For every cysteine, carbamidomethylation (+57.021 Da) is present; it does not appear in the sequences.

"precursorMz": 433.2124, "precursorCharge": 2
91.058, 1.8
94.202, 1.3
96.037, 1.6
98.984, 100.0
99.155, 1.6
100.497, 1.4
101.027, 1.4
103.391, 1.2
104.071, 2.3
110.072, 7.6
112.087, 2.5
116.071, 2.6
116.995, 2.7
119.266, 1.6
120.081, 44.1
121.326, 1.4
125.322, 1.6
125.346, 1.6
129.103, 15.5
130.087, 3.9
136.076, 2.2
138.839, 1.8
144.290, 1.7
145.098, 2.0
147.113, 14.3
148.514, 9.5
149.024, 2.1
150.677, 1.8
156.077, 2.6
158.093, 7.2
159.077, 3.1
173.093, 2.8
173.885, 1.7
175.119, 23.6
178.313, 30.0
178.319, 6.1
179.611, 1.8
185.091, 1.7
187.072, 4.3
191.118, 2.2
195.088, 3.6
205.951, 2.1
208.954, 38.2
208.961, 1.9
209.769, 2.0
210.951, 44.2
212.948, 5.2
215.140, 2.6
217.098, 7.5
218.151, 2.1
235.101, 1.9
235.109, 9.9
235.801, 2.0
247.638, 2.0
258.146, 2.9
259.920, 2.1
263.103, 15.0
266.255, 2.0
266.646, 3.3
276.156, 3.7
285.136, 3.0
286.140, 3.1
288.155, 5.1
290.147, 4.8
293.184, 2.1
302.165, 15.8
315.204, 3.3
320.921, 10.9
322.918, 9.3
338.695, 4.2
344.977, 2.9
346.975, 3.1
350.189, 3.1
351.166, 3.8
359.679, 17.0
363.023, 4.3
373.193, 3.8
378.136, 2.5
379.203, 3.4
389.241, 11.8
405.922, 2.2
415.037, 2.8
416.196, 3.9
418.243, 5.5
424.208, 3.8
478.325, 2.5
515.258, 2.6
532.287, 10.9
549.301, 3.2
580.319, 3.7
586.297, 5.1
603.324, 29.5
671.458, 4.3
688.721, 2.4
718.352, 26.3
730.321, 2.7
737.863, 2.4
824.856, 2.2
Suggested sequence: FDANKDR
P(correct): 0.99
PTMs: none
Elemental formula: C36H56N12O13
Share of listed intensity explained: 33%
Organism: Homo sapiens
Observed mass: 864.410 Da
Labelled peaks: 120.081: imm. F, 603.324: y5, 718.352: y6, 175.119: y1, 359.679: y6(2+), 302.165: y5(2+), 263.103: b2, 532.287: y4, 235.109: a2, 158.093: y1-17, 418.243: y3, 586.297: y5-17, 290.147: y2, 424.208: precursor-18(2+), 351.166: y6-17(2+), 266.646: y4(2+), 515.258: y4-17, 112.087: imm. R-17

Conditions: The analysed material came from Homo sapiens. Sample conditions: method: Orbitrap Fusion Lumos, trypsin digest, EThcD. Digestion protease: trypsin. Fragmentation: HCD.